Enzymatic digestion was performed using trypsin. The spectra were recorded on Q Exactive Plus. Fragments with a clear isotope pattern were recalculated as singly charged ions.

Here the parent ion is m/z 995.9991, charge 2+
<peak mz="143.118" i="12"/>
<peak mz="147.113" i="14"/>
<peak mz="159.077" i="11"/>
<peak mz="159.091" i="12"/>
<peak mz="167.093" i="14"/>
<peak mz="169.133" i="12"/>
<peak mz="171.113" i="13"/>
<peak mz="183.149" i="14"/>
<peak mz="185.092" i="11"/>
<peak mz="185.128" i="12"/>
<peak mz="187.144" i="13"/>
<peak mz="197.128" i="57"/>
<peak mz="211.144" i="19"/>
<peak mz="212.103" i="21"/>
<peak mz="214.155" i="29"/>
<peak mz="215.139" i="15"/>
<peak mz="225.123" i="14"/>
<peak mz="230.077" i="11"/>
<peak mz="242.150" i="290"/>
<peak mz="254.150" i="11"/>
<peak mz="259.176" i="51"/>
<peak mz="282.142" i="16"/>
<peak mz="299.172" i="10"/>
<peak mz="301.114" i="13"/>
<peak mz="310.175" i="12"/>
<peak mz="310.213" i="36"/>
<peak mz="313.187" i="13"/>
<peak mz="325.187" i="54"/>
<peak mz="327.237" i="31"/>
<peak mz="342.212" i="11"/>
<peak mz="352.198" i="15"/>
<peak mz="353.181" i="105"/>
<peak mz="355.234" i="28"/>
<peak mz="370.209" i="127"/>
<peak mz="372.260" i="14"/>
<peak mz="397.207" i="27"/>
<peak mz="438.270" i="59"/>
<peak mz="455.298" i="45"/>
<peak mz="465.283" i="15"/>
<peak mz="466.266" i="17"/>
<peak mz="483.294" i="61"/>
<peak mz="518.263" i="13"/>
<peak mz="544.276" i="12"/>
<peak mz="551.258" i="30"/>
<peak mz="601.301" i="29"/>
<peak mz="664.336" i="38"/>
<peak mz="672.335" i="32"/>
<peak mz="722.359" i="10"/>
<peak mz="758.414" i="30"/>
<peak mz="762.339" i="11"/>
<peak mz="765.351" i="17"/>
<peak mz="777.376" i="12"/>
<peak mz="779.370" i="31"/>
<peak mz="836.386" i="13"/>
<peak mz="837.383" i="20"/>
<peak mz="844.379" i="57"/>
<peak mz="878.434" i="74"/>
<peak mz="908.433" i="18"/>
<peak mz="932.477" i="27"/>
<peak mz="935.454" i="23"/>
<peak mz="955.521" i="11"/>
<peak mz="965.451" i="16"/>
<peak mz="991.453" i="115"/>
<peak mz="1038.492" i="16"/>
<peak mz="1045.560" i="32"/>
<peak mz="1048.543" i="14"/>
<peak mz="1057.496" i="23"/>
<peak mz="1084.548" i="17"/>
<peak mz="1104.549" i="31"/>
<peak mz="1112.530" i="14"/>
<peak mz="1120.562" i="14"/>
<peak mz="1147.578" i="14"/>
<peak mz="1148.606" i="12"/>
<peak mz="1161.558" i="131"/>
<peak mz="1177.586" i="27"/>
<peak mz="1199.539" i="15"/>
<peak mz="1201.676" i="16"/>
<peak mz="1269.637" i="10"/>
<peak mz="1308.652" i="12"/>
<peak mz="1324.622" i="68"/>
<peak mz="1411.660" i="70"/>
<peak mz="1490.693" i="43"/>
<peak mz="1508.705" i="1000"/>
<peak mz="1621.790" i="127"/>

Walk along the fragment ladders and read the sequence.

Precursor m/z 995.9991, charge 2+, neutral mass 1989.984 Da.

y ions in order from the C-terminus, measured from water plus a proton (19.018):
y1 147.113: +128.095 = K
y2 310.175: +163.062 = Y
y3 397.207: +87.032 = S
y4 544.276: +147.069 = F
y5 601.301: +57.025 = G
y6 672.335: +71.034 = A
y? 844.379: +172.044 = tentatively D + G, order unknown
y? 991.453: +147.074 = F
y? 1161.558: +170.105 = tentatively A + V, or G + L/I, order unknown
y? 1324.622: +163.064 = Y
y? 1411.660: +87.038 = S
y? 1508.705: +97.045 = P
y? 1621.790: +113.085 = L/I
The gap from the last y ion to the whole peptide (MH+) is 369.20, which corresponds to an unread stretch

b series read N-terminus first; origin at a proton (1.007):
b? 242.150: +241.143 = tentatively L/I + Q, order unknown
b? 370.209: +128.059 = Q
b? 483.294: +113.085 = L/I

Together the steps give [gap 241.143]QLPSY[gap 170.105]F[gap 172.044]AGFSYK, with each open stretch written as its mass. L stands for leucine or isoleucine, which have the same mass.

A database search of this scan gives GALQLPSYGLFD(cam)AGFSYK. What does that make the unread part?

241.143 = GAL (calculated 241.143)
170.105 = GL (calculated 170.106)
172.044 = D(cam) (calculated 172.048)
Peptide mass: 1989.984 Da (calculated).

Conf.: probable
Peak labels: 143.12: int(GL-CO), 147.11: y1+, 171.11: int(GL), 183.15: int(LP-CO), 185.09: int(PS), 185.13: int(AL), 211.14: int(LP), 214.16: a3+, 242.15: b3+, 301.11: int(D(cam)AG), 310.18: y2+, 313.19: int(ALQ), 342.21: a4+, 352.20: b4-H2O+, 353.18: b4-NH3+, 355.23: int(LQL), 370.21: b4+, 397.21: y3+, 455.30: a5+, 465.28: b5-H2O+, 466.27: b5-NH3+, 483.29: b5+, 518.26: int(PSYGL), 544.28: y4+, 601.30: y5+, 672.34: y6+, 844.38: y7+, 991.45: y8+, 1161.56: y10+, 1324.62: y11+, 1411.66: y12+, 1490.69: y13-H2O+, 1508.71: y13+, 1621.79: y14+